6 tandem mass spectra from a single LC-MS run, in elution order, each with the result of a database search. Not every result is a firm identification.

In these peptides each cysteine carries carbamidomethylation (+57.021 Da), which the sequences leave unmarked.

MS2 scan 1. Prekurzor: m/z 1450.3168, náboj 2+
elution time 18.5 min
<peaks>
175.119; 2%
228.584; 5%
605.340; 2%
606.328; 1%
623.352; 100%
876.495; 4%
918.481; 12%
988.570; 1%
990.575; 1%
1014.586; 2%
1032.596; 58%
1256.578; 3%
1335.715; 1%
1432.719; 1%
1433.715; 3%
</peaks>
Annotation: no assignments
Top hit: unidentified

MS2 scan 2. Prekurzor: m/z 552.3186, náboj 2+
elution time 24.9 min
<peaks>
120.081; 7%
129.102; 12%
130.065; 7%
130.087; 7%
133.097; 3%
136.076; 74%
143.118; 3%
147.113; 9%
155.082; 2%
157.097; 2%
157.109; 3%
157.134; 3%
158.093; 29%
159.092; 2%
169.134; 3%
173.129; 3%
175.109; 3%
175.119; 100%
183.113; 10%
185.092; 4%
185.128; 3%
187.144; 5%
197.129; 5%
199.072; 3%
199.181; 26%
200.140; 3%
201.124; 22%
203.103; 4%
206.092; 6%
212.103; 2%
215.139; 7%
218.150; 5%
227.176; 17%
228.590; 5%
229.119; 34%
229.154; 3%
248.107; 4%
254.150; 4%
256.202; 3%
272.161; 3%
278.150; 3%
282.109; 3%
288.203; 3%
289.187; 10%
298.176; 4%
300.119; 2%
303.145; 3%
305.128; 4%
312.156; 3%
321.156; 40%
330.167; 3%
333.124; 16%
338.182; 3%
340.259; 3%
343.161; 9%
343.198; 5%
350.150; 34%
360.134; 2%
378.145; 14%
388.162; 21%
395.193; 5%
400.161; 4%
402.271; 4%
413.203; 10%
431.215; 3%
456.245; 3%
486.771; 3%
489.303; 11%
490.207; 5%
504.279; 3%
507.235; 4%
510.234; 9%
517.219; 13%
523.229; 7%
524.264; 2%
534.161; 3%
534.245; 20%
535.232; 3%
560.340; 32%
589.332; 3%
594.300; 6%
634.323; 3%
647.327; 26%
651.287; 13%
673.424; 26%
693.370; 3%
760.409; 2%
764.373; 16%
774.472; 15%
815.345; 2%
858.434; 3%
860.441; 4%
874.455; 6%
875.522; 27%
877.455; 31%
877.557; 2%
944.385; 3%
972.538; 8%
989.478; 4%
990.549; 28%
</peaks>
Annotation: y1 +R = 175.12; y4 +STC = 523.23; y5 +Q = 651.29; y6 +L = 764.37; y7 +L = 877.46; y8 +I = 990.55; b2 +II = 227.18; b3 +L = 340.26; y1-H2O = 157.11; y1-NH3 = 158.09; y8-H2O = 972.54; y8-H2O²⁺ = 486.77; a2 = 199.18
Top hit: IILLQSTCR (more likely than not, 70%); or ISEITNIVSK (less likely, 10%)
The fragments do not clearly separate these candidates.

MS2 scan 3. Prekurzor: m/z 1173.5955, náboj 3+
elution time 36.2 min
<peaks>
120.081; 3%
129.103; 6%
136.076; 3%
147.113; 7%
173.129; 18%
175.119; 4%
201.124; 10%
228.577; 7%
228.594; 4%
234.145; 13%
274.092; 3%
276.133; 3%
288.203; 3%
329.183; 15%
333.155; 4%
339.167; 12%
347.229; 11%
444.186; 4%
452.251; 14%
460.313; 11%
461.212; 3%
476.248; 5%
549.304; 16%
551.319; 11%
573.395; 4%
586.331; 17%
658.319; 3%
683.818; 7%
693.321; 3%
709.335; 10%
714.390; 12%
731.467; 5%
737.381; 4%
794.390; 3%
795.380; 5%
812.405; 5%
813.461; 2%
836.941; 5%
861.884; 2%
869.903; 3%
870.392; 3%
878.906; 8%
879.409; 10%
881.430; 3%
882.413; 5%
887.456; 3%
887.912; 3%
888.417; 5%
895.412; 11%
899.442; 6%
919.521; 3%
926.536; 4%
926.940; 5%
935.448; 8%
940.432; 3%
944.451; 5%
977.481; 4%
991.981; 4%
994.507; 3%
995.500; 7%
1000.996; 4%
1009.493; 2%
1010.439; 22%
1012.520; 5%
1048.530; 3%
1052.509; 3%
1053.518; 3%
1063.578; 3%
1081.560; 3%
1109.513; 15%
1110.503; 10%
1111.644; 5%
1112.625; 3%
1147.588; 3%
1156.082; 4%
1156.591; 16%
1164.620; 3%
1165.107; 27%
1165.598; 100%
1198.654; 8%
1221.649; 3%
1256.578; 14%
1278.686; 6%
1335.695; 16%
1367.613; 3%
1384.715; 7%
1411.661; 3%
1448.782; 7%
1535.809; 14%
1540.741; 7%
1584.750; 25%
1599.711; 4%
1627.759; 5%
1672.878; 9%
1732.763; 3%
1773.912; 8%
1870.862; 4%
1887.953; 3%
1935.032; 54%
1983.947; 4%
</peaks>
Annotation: no assignments
Top hit: unidentified

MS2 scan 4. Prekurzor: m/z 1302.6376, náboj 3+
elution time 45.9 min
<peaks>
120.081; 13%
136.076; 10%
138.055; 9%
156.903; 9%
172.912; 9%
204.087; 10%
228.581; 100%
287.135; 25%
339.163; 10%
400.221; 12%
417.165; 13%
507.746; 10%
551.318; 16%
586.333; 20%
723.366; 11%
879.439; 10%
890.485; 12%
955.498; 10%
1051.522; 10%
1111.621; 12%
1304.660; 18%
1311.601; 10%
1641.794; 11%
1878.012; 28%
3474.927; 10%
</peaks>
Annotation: no assignments
Top hit: no peptide assigned

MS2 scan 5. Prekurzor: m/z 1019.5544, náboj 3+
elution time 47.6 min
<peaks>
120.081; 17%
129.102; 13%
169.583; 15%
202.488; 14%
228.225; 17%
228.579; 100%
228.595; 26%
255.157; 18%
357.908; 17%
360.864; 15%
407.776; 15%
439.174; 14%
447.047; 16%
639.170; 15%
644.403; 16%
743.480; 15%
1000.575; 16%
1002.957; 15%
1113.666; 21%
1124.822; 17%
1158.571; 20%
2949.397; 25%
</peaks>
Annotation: no assignments
Top hit: no peptide assigned

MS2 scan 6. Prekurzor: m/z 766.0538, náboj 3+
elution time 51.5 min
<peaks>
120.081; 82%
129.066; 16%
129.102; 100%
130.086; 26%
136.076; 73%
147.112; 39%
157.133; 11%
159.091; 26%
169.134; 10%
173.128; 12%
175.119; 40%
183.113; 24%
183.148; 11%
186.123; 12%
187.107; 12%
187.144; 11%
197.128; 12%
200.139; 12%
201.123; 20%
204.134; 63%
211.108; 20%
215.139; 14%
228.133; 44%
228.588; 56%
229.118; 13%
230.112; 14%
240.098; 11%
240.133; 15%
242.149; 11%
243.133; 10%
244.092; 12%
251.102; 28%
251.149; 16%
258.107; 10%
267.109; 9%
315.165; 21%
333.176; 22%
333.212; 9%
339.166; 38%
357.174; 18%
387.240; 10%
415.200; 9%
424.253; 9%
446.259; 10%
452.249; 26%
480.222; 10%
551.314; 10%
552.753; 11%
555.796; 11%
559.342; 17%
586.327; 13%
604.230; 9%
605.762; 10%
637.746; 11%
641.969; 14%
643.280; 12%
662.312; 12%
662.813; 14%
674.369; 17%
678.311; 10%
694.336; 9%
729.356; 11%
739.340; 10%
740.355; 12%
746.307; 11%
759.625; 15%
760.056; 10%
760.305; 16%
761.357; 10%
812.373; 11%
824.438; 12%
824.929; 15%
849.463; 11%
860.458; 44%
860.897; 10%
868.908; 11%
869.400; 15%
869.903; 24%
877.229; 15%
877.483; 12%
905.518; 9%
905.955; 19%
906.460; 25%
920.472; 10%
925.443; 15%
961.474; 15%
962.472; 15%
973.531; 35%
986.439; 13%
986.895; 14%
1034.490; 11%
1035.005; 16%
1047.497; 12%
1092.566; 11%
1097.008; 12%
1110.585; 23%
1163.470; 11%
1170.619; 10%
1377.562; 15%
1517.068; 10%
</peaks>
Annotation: no assignments
Top hit: unknown

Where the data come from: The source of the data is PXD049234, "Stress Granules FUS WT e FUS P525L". Sample: Homo sapiens. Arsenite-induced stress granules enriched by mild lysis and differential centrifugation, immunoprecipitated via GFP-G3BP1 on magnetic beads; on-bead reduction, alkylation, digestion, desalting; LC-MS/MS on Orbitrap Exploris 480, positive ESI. The proteins underwent trypsin digestion. Tandem mass spectra were obtained on Orbitrap Exploris 480 by means of HCD fragmentation.